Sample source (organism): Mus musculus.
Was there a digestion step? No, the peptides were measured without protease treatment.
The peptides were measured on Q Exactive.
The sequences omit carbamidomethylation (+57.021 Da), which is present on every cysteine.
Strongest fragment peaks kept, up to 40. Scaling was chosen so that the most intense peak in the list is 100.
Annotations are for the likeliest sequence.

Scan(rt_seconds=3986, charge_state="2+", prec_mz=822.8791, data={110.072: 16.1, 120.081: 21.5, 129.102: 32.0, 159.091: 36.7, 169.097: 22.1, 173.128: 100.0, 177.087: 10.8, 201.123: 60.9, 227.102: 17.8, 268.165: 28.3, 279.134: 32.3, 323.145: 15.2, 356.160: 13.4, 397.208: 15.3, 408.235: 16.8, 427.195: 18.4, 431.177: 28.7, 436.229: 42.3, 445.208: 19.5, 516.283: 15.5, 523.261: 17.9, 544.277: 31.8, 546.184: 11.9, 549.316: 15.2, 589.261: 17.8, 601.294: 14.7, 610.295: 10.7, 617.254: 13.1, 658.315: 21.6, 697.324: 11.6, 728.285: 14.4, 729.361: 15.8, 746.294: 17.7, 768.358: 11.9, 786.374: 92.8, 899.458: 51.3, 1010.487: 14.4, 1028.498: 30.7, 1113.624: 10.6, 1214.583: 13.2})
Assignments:
  110.072 H immonium
  159.091 W immonium
  173.128 a2
  177.087 y2
  201.123 b2
  323.145 int. GAGH
  431.177 b4
  546.184 int. DDWE
  589.261 a5
  601.294 y6
  617.254 b5
  658.315 y7
  728.285 b6-H2O
  746.294 b6
  768.358 y9-H2O
  786.374 y9
  899.458 y10
  1010.487 y11-H2O
  1028.498 y11
  1214.583 y12
Ranking:
  SLDDWEIGAGHLSSSA | 99%
Mods: none; Precursor mass error: +0.6 ppm; Intensity explained: 59%; Bond coverage: 8 of 15; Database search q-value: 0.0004; Protein: LIM domain and actin-binding protein 1 (Lima1, Q9ERG0); Organism: Mus musculus; Order not fixed by the main ion series: S1-L2, G8-A9, H11-S14, S15-A16